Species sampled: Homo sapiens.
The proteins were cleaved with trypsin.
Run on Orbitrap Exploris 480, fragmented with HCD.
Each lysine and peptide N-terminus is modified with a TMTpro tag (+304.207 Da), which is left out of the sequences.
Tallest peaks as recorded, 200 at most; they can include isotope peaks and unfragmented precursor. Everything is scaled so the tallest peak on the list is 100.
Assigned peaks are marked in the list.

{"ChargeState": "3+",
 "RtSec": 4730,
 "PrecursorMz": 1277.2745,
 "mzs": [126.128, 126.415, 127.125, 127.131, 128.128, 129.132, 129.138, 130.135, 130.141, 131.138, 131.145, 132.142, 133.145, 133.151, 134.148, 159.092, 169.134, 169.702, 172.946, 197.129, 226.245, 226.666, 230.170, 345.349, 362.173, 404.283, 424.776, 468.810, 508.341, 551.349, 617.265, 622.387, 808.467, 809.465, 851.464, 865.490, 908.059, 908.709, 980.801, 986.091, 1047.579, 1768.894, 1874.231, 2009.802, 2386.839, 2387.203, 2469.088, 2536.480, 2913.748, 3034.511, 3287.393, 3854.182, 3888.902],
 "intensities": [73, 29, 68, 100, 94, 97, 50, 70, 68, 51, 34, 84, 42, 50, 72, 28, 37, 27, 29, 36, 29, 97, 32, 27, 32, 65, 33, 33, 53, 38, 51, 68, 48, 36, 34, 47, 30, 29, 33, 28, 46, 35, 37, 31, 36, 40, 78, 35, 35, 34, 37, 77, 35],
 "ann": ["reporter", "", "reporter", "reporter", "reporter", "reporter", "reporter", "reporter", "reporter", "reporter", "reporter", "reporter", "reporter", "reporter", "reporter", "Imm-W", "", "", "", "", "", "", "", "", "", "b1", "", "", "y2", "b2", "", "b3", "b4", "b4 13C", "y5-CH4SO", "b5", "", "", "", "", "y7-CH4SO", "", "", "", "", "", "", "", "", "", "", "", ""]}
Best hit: VFAWGMGTNYQLGTGQDEDAWSPVEMM(+15.99)GK, very low; alternatively VFAWGMGTNYQLGTGQDEDAWSPVEM(+15.99)MGK, very low; alternatively VFAWGM(+15.99)GTNYQLGTGQDEDAWSPVEMMGK, very low
The peaks do not settle the modification site.